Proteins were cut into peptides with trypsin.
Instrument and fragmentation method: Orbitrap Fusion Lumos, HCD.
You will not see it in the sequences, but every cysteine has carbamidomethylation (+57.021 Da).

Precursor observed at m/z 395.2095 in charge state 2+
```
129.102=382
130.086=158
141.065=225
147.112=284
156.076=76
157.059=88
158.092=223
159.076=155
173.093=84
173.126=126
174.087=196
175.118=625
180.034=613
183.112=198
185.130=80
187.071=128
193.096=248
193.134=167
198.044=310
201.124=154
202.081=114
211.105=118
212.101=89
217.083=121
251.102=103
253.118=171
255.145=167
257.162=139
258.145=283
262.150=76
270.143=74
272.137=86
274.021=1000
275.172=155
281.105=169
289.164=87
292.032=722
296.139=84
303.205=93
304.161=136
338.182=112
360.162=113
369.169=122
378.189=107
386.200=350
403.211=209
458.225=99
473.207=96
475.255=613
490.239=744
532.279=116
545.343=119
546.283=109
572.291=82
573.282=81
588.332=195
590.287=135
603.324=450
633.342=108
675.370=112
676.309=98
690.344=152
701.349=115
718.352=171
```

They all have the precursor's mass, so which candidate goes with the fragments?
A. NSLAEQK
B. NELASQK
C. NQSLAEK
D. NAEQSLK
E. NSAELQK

A = NSLAEQK. Matching the b and y ions to the spectrum gives 8 for A, 4 for B, 3 for C, 3 for D and 6 for E.

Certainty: near certain, 99%
Fragment ions: [(129.102, "y1-H2O+"), (130.086, "y1-NH3+"), (147.112, "y1+"), (174.087, "a2+"), (202.081, "b2+"), (257.162, "y2-H2O+"), (258.145, "y2-NH3+"), (275.172, "y2+"), (338.182, "y6++"), (369.169, "b4-NH3+"), (386.200, "b4+"), (458.225, "y4-NH3+"), (475.255, "y4+"), (588.332, "y5+"), (675.370, "y6+")]